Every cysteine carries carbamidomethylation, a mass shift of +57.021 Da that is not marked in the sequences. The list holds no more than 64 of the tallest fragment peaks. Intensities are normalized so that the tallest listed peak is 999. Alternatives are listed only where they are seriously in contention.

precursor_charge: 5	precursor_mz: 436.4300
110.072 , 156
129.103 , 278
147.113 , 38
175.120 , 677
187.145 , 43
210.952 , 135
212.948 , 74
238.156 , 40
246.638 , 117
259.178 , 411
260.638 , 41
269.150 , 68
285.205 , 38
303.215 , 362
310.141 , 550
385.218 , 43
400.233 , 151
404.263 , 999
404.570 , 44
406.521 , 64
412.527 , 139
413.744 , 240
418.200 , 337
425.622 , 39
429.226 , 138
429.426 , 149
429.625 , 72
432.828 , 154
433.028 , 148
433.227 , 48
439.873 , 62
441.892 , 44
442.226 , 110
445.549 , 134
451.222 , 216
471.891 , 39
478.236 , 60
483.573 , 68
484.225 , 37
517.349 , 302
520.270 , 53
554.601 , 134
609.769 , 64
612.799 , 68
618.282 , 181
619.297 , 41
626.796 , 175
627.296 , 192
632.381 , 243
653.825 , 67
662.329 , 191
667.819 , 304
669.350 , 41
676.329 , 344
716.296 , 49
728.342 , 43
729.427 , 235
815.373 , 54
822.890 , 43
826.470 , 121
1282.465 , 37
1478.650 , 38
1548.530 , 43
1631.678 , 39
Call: KRDHSNNDREVPPDLTKR as its M+1 isotope
Confidence in the match: 90%
Competing matches: none
Modified residues: none | Calculated mass: 2176.1097 Da | Bond coverage: 12 of 17 | Protein match: THO complex subunit 2 (THOC2, Q8NI27) | Position in protein: 1482-1499 | Species: Homo sapiens
Ions assigned: 175.120 [y1] | 303.215 [y2] | 404.263 [y3] | 517.349 [y4] | 259.178 [y4^2] | 632.381 [y5] | 729.427 [y6] | 413.744 [y7^2] | 285.205 [b2] | 400.233 [b3] | 269.150 [b4^2] | 484.225 [b8^2] | 626.796 [b10^2] | 418.200 [b10^3] | 676.329 [b11^2] | 451.222 [b11^3] | 483.573 [b12^3] | 520.270 [b4-NH3] | 260.638 [b4-NH3^2] | 618.282 [b10-NH3^2] | 667.819 [b11-NH3^2] | 432.828 [prec-NH3^5] | 310.141 [internal-PPD] | 385.218 [internal-REV] | 110.072 [immonium H] | 433.028 [prec-NH3^5 isotope] | 433.227 [prec-NH3^5 2nd isotope] | 627.296 [b10^2 isotope]

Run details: The biological source of the sample is Homo sapiens. The protein sample was treated with trypsin for digestion. Peptide fragmentation: HCD.